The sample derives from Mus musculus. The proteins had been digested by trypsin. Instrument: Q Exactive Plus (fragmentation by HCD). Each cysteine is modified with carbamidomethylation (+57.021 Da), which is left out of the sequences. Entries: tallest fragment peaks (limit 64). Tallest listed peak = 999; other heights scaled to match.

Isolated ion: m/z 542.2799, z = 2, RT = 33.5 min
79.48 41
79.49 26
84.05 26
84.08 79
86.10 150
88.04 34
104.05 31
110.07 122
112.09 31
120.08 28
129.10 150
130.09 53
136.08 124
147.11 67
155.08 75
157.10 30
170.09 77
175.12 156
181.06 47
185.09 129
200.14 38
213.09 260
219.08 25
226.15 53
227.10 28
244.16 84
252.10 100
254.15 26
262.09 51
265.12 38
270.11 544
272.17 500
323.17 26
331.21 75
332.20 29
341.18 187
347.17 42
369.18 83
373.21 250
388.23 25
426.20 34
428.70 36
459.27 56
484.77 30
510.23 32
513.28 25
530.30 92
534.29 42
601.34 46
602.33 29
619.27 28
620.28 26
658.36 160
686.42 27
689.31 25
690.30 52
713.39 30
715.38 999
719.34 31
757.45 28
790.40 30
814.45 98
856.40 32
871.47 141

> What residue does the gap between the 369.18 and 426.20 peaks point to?
Peak-to-peak difference 57.02; matches glycine (G), residue mass 57.02.

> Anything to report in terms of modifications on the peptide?
Nope.

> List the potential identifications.
1. DPGVGGAAAAAAR	0.99

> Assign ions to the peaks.
y9 (715.38) | b3 (270.11) | b2 (213.09) | a4 (341.18) | y8 (658.36) | y1 (175.12) | int(GV-28) (129.10) | y11 (871.47) | a2 (185.09) | b3-18 (252.10) | y10 (814.45) | y6 (530.30) | b4 (369.18) | int(PG) (155.08) | y5 (459.27) | y7 (601.34) | a1 (88.04) | b5 (426.20) | R-17 immonium (112.09) | y12(2+) (484.77) | int(GV) (157.10) | y4 (388.23)